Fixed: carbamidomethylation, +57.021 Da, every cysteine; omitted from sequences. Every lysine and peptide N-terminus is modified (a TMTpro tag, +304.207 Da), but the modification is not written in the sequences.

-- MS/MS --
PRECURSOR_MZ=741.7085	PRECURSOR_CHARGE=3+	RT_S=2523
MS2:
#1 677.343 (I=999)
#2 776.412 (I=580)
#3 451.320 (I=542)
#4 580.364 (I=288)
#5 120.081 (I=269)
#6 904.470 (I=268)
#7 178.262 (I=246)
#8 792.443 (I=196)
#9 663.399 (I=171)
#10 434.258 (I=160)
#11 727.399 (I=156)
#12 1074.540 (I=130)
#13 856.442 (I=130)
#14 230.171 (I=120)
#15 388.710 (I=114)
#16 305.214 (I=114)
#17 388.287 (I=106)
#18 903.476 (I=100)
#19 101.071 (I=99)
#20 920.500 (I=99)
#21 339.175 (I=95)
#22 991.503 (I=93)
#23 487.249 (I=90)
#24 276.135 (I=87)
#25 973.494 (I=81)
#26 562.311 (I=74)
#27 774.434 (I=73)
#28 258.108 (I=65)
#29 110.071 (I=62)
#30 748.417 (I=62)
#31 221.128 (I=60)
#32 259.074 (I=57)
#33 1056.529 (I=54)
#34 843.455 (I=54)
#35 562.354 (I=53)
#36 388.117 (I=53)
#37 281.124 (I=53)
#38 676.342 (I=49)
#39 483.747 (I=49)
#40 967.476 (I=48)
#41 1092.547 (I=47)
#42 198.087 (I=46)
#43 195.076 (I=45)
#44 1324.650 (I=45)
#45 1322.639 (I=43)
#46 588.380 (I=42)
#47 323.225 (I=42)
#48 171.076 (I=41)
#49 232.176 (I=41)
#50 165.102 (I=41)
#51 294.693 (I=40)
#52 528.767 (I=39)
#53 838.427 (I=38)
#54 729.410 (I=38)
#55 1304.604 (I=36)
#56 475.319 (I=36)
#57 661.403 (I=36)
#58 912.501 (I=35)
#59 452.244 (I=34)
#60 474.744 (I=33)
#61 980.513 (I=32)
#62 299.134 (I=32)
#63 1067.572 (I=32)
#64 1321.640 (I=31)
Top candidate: EQDVQSTFQEM[Oxidation]EK (confidence 99%)
Modifications: oxidation on M11 | Matched intensity: 69% | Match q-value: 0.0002 | Taxon: Mus musculus
Matched peaks:
451.32: y1
580.36: y2
727.40: y3
856.44: y4
434.26: b1
562.31: b2
677.34: b3
776.41: b4
904.47: b5
991.50: b6
1092.55: b7
562.35: y2-H2O
663.40: y3-CH4SO
792.44: y4-CH4SO
838.43: y4-H2O
920.50: y5-CH4SO
967.48: y5-NH3
483.75: y5-H2O^2
1067.57: y6-CH4SO
973.49: b6-H2O
1074.54: b7-H2O
748.42: a4
258.11: int. QE
276.14: int. FQ
101.07: immonium Q
120.08: immonium F
305.21: cleaved tag

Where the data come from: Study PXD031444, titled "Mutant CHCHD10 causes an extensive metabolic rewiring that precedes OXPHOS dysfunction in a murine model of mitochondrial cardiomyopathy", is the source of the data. The sample originates from Mus musculus. Conditions of this sample: material: heart. Proteolysis: trypsin. Tandem mass spectra were obtained on Orbitrap Fusion Lumos by means of HCD fragmentation.